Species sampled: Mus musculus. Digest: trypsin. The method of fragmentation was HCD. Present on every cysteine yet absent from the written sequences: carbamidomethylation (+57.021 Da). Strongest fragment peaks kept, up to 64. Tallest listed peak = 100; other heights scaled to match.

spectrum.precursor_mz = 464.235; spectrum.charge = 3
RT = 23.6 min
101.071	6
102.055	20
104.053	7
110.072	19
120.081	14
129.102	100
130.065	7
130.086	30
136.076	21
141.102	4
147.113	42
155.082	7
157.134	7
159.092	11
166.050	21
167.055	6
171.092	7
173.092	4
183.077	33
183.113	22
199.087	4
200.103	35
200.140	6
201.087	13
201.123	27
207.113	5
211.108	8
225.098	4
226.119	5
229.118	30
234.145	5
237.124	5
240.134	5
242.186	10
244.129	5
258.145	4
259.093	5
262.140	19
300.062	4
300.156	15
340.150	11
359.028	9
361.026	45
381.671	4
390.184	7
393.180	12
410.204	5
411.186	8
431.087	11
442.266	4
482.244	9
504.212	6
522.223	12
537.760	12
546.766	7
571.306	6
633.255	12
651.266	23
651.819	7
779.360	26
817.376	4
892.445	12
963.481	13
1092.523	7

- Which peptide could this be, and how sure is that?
  AQVEALKEEMDK, 0.99

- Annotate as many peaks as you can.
  129.102 is y1-18, 147.113 is y1, 200.103 is b2, 183.077 is b2-17, 130.086 is y1-17, 229.118 is VE internal, 201.123 is VE-28 internal, 779.360 is y6, 651.266 is y5, 102.055 is E immonium, 262.140 is y2, 300.156 is VEA internal, 201.087 is EA internal, 963.481 is y8, 522.223 is y4, 633.255 is y5-18, 892.445 is y7, 393.180 is y3, 537.760 is y9-18^2, 242.186 is LK internal, 482.244 is y8^2, 211.108 is VE-18 internal, 411.186 is b4-17, 546.766 is y9^2, 390.184 is y6^2, 651.819 is y11-17^2, 1092.523 is y9, 104.053 is M immonium, 504.212 is y4-18, 101.071 is Q immonium, 410.204 is b4-18, 240.134 is KE-18 internal, 244.129 is y2-18, 259.093 is EE internal, 173.092 is EA-28 internal, 258.145 is KE internal, 442.266 is EALK internal, 381.671 is y6-17^2